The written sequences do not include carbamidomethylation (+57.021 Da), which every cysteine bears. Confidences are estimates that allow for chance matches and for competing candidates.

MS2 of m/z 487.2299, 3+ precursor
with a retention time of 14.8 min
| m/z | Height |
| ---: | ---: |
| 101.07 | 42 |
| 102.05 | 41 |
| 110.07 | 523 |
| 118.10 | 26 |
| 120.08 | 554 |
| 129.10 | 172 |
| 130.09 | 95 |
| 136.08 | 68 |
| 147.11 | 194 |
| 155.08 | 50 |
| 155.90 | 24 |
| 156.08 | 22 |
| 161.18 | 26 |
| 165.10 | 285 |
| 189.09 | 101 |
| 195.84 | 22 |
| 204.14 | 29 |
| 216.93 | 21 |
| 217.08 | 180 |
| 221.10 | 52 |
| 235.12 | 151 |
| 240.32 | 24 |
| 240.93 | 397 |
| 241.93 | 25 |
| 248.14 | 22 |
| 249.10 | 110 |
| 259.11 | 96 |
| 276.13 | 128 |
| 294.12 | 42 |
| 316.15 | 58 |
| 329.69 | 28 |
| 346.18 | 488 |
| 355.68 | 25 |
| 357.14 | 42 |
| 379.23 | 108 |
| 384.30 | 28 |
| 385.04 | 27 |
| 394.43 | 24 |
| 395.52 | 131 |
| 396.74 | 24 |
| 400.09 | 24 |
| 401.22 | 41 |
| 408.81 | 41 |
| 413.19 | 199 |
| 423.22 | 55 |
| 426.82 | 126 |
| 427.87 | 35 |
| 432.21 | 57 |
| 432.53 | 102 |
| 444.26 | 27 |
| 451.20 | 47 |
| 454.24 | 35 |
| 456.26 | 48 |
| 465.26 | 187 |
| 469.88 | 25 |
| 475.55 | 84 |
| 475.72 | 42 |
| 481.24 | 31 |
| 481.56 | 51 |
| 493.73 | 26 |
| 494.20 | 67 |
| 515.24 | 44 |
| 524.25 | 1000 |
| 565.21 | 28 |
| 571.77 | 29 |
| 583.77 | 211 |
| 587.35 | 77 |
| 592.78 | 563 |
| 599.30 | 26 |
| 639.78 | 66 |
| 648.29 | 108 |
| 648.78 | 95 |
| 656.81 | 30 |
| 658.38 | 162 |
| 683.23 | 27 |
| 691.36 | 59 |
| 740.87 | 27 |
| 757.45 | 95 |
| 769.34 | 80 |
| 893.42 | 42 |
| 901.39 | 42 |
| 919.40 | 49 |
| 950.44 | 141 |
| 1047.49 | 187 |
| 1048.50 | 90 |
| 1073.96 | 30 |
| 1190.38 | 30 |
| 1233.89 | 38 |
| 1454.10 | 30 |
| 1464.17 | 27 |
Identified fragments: 101.07 = Imm-Q, 102.05 = Imm-E, 110.07 = Imm-H, 120.08 = Imm-F, 129.10 = y1-H2O, 130.09 = y1-NH3, 147.11 = y1, 155.08 = int. PG, 235.12 = int. HP, 248.14 = a2, 259.11 = b2-NH3, 276.13 = b2, 346.18 = y5++, 357.14 = int. PGSD, 395.52 = y10+++, 413.19 = b3, 475.72 = y8++, 481.56 = p-NH3+++, 515.24 = y9-H2O++, 524.25 = y9++, 583.77 = b10-H2O++, 648.29 = b11-H2O++, 648.78 = b11-NH3++, 656.81 = y11++, 691.36 = y5, 769.34 = b7, 893.42 = y7, 950.44 = y8, 1047.49 = y9
Sequence: FQHPGSDMRQEK - 99%
PTMs: none; Monoisotopic mass: 1458.6674 Da; Mass error: +0.3 ppm; Cleavages seen: 7 of 11; Protein: Caveolae-associated protein 2 (CAVIN2, O95810)

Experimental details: Organism of origin: Homo sapiens. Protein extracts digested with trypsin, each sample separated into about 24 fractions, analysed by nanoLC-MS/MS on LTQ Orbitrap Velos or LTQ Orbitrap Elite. Cleaved with trypsin. Fragment ions were generated by HCD.